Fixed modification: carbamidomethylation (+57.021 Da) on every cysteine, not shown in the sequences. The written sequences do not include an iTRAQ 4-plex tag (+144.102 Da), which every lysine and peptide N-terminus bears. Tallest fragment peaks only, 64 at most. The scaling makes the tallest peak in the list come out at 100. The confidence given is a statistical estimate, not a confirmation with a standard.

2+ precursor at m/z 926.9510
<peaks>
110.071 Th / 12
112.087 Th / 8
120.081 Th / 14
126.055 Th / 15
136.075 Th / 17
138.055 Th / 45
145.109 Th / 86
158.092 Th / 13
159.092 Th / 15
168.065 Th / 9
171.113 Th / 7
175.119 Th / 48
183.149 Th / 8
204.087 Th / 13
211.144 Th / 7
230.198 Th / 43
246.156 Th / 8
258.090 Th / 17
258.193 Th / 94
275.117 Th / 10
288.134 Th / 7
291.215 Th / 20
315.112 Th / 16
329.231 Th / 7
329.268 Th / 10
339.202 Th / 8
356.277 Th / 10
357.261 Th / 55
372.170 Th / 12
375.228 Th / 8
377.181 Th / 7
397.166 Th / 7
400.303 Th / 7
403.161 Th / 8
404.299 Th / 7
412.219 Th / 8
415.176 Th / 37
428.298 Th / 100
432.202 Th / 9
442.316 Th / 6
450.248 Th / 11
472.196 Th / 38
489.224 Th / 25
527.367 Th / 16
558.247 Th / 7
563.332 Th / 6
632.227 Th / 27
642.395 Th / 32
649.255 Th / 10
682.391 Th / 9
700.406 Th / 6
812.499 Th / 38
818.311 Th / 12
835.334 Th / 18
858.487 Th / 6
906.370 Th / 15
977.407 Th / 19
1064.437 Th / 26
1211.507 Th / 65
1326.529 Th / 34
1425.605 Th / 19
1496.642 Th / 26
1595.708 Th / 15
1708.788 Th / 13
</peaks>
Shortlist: {"LVAVDFSAAWCGPCR": "99%"}
Molecular formula: C79[13C]3H125N22[15N]O22S2; Mass error: -0.4 ppm; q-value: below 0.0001; Source protein: Thioredoxin domain-containing protein 2 (Txndc2, Q6P902); Taxon: Mus musculus; Measured neutral mass: 1851.887 Da
Explained peaks: 428.298 b3 | 258.193 b1 | 145.109 intact tag | 1211.507 y10 | 357.261 b2 | 175.119 y1 | 230.198 a1 | 472.196 y4-NH3 | 415.176 y3-NH3 | 1326.529 y11 | 642.395 b5 | 632.227 y5-NH3 | 1496.642 y13 | 1064.437 y9 | 489.224 y4 | 977.407 y8 | 1425.605 y12 | 835.334 y6 | 258.090 PC internal | 527.367 b4 | 315.112 CGP internal | 159.092 immonium W | 1595.708 y14 | 906.370 y7 | 120.081 immonium F | 158.092 y1-NH3 | 818.311 y6-NH3 | 649.255 y5 | 329.268 a2 | 432.202 y3 | 112.087 immonium R-NH3 | 400.303 a3 | 377.181 FSAA internal | 171.113 VA internal | 858.487 b7-H2O

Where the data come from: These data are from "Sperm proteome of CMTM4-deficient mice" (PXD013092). Source organism: Mus musculus. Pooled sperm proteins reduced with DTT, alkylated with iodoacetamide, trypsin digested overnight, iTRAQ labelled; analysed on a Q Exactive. Sample details: material: sperm; itraq mix: Cmtm4 knockout and wild type. Digestion protease: trypsin. Instrument used: Q Exactive.